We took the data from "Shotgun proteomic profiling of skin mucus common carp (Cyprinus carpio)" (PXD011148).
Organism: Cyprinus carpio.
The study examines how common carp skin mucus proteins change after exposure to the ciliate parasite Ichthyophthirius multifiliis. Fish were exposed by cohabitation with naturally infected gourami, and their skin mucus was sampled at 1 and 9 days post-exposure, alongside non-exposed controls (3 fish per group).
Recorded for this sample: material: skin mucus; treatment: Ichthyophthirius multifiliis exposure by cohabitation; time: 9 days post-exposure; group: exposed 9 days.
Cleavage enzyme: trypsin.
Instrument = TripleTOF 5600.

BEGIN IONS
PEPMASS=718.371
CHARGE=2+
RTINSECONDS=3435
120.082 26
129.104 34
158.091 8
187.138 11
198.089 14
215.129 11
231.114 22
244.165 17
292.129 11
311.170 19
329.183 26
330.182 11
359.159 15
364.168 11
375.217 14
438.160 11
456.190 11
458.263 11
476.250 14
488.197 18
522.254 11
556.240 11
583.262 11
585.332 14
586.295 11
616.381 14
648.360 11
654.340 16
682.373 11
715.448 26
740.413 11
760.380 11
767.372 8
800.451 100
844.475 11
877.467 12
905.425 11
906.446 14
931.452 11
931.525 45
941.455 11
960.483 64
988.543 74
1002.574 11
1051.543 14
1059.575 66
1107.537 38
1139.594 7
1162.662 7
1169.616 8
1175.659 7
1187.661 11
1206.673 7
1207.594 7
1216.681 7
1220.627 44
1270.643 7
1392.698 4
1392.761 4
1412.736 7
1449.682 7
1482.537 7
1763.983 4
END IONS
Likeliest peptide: NTLFC(cam)PTINLDK (0.90)
Monoisotopic mass: 1434.7177 Da | Precursor neutral mass: 1434.727 Da | Residues whose order the peaks leave open: N1-T2, P6-N9, L10-K12
Interpreted peaks: 120.082 -> immonium F, 129.104 -> y1-H2O+, 198.089 -> b2-H2O+, 311.170 -> b3-H2O+, 329.183 -> b3+, 375.217 -> y3+, 476.250 -> b4+, 585.332 -> y5-NH3+, 800.451 -> y7+, 960.483 -> y8+, 1107.537 -> y9+, 1220.627 -> y10+